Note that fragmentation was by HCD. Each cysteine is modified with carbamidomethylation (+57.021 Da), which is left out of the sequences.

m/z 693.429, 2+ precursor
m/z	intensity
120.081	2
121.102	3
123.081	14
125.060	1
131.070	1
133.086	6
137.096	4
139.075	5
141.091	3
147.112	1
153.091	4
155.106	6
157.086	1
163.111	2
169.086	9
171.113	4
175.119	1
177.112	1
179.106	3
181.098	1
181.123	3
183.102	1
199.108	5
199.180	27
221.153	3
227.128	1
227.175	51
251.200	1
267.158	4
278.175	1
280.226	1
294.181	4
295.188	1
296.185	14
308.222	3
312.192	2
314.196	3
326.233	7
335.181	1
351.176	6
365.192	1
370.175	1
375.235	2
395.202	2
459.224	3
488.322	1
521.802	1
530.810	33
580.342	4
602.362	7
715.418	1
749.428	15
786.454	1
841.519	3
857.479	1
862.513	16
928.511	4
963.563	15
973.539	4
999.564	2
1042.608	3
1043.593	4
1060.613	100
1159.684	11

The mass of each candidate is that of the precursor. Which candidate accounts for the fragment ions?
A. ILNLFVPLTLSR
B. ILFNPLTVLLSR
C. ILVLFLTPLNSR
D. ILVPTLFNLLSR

ILVPTLFNLLSR, candidate D.

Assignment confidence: firm, 99%
Interpreted peaks:
* 120.081 = immonium F
* 171.113 = internal PT-CO
* 175.119 = y1
* 181.098 = internal PT-H2O
* 199.108 = internal PT
* 199.180 = a2
* 227.175 = b2
* 294.181 = internal PTL-H2O
* 312.192 = internal PTL
* 375.235 = y3
* 488.322 = y4
* 521.802 = y9-H2O++
* 530.810 = y9++
* 580.342 = y10++
* 602.362 = y5
* 749.428 = y6
* 862.513 = y7
* 963.563 = y8
* 1042.608 = y9-H2O
* 1043.593 = y9-NH3
* 1060.613 = y9
* 1159.684 = y10